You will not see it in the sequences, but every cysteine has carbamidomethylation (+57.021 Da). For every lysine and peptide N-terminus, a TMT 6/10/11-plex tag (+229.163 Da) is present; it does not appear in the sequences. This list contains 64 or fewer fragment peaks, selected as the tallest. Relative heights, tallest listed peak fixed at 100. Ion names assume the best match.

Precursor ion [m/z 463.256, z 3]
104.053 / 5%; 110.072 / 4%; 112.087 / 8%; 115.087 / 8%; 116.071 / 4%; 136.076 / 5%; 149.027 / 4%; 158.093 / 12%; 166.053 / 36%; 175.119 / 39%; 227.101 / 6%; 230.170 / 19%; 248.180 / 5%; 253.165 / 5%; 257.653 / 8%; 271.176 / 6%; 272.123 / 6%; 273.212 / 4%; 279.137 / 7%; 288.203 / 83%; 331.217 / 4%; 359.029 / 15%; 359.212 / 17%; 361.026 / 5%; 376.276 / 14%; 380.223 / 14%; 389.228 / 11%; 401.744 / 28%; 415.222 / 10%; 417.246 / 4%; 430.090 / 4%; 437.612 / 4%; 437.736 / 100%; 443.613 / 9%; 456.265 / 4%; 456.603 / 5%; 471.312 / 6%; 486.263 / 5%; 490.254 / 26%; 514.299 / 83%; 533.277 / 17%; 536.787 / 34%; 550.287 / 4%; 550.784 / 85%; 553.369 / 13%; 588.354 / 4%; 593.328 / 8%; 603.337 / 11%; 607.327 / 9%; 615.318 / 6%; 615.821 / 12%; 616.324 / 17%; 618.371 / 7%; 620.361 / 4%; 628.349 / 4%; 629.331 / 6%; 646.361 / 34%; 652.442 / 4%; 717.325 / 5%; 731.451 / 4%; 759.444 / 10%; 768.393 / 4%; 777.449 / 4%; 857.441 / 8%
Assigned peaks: 175.119 [y1 +R] | 288.203 [y2 +L] | 417.246 [y3 +E] | 514.299 [y4 +P] | 257.653 [y4²⁺] | 629.331 [y5 +D] | 359.212 [b1 +E] | 490.254 [b2 +M] | 603.337 [b3 +L] | 759.444 [b4 +R] | 380.223 [b4²⁺] | 437.736 [b5²⁺ +D] | 486.263 [b6²⁺ +P] | 550.784 [b7²⁺ +E] | 607.327 [b8²⁺ +L] | 158.093 [y1-NH3] | 271.176 [y2-NH3] | 768.393 [y6-NH3] | 857.441 [b5-NH3] | 331.217 [a1] | 227.101 [PE internal] | 104.053 [Imm-M] | 112.087 [Imm-R-NH3] | 230.170 [intact tag]
Potential peptides:
1) EMLRDPELR	very high, 99%
Modified residues: only the fixed ones; Chemical formula: C56[13C]4H103N16[15N]O18S; Bond coverage: 8 of 8; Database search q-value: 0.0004; Species: Mus musculus; Neutral mass: 1386.746 Da; Order not shown by the fragments: none

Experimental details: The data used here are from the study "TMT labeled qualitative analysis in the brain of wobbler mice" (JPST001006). The sample was taken from Mus musculus. Sample details: material: brain; tmt mix: wobbler and wild type; fraction: 5. Enzyme used for proteolysis: trypsin. Source instrument: Q Exactive.